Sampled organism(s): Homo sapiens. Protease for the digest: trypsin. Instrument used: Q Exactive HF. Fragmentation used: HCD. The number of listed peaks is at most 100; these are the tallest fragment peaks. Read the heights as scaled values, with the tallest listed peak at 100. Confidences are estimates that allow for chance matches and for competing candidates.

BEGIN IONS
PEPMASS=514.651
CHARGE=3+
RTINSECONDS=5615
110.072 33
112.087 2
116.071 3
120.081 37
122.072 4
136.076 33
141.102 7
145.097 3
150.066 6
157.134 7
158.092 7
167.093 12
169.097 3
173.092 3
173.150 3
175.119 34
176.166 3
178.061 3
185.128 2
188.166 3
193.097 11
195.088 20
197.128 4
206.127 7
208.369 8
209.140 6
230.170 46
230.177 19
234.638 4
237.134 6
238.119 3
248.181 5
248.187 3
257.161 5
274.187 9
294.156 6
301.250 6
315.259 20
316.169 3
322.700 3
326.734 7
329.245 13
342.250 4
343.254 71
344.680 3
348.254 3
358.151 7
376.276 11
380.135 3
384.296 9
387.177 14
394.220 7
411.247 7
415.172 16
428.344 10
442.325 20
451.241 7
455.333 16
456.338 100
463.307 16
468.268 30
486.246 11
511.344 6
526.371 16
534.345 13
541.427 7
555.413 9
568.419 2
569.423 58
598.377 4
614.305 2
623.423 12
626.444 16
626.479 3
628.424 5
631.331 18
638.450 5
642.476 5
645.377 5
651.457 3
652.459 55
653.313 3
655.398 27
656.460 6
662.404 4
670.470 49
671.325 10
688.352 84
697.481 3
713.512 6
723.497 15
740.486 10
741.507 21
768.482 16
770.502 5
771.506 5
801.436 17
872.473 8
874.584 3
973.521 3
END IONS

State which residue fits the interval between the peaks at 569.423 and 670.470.
Subtraction gives 101.047, which matches the residue mass of threonine (T) (101.048).

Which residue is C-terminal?
That is arginine (R).

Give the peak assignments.
110.072 → Imm-H
112.087 → Imm-R-17
136.076 → Imm-Y
145.097 → int(TA-28)
157.134 → int(AI-28)
158.092 → y1-17
167.093 → int(GH-28)
173.092 → int(TA)
175.119 → y1
185.128 → int(AI)
195.088 → int(GH)
206.127 → y3(2+)
209.140 → int(HV-28)
230.170 → cleaved tag
234.638 → y4(2+)
237.134 → int(HV)
257.161 → y2-17
274.187 → y2
294.156 → int(GHV)
315.259 → a1
316.169 → y5(2+)
343.254 → b1
344.680 → y6(2+)
358.151 → int(YGH)
394.220 → y3-17
411.247 → y3
415.172 → int(GYGH)
428.344 → a2
451.241 → y4-17
456.338 → b2
468.268 → y4
541.427 → a3
569.423 → b3
614.305 → y5-17
631.331 → y5
642.476 → a4
652.459 → b4-18
670.470 → b4
671.325 → y6-17
688.352 → y6
713.512 → a5
723.497 → b5-18
741.507 → b5
801.436 → y7
872.473 → y8
973.521 → y9

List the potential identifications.
[TMT6plex]-LLLTAIGYGHVR (high, 99%)

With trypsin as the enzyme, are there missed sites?
There are none.